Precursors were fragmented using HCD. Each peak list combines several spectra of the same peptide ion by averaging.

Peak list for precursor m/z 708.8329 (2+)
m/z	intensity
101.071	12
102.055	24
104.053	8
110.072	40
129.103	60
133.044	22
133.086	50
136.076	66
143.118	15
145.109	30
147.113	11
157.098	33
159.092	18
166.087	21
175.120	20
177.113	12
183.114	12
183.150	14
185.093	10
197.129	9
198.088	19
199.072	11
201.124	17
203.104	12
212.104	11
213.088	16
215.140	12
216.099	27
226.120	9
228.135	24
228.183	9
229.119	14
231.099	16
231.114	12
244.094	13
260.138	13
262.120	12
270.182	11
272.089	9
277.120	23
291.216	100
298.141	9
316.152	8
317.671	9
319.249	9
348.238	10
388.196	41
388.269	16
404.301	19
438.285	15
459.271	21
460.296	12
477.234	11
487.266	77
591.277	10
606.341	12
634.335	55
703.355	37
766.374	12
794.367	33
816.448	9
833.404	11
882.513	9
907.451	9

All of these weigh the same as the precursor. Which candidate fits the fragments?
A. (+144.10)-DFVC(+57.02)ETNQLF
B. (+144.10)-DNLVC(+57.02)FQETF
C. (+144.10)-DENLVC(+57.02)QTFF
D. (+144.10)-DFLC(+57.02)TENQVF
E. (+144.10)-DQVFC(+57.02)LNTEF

E; (+144.10)-DQVFC(+57.02)LNTEF. Ion matches (b and y): 2 for A, 3 for B, 2 for C, 2 for D and 7 for E.

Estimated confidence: 0.99
Marked peaks: {"101.071": "Imm-Q", "102.055": "Imm-E", "133.044": "Imm-C(cam)", "145.109": "tag ion", "166.087": "y(1)", "260.138": "b(1)", "277.120": "y(2)-H2O", "388.196": "b(2)", "459.271": "a(3)", "487.266": "b(3)", "606.341": "a(4)", "634.335": "b(4)", "766.374": "a(5)", "794.367": "b(5)", "907.451": "b(6)"}